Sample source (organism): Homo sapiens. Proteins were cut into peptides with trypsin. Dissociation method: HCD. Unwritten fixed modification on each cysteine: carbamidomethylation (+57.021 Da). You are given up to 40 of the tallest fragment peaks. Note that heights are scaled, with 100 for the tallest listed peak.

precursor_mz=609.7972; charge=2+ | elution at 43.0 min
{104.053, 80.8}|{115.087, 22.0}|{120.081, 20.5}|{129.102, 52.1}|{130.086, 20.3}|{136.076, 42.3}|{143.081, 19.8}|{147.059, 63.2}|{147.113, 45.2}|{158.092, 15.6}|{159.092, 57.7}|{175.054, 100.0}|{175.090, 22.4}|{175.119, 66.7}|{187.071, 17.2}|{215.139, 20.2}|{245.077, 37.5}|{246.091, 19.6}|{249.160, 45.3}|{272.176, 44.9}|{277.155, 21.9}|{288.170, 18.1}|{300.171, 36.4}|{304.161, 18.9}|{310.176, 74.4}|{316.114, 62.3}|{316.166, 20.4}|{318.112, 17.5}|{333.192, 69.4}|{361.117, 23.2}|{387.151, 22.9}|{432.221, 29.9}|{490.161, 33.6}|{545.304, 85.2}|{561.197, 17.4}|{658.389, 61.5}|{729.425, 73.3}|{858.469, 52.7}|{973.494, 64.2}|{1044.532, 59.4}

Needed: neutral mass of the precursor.
Neutral mass = 2 × (m/z − 1.00728) = 1217.580 Da.

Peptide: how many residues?
10 residues.

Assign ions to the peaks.
175.119 is y_1; 304.161 is y_2; 432.221 is y_3; 545.304 is y_4; 658.389 is y_5; 729.425 is y_6; 858.469 is y_7; 973.494 is y_8; 1044.532 is y_9; 175.054 is b_1; 246.091 is b_2; 361.117 is b_3; 490.161 is b_4; 561.197 is b_5; 158.092 is y_1-NH3; 147.059 is a_1; 187.071 is int(AD); 245.077 is int(DE); 316.114 is int(ADE); 387.151 is int(ADEA); 104.053 is Imm-M

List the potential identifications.
(carb)-MADEAILQER, probability 0.99

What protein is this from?
Nuclear receptor coactivator 5 (NCOA5, Q9HCD5), residues 316 to 325.

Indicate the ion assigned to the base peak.
The peak at m/z 175.054 is b_1: the first residue (M), charge 1+.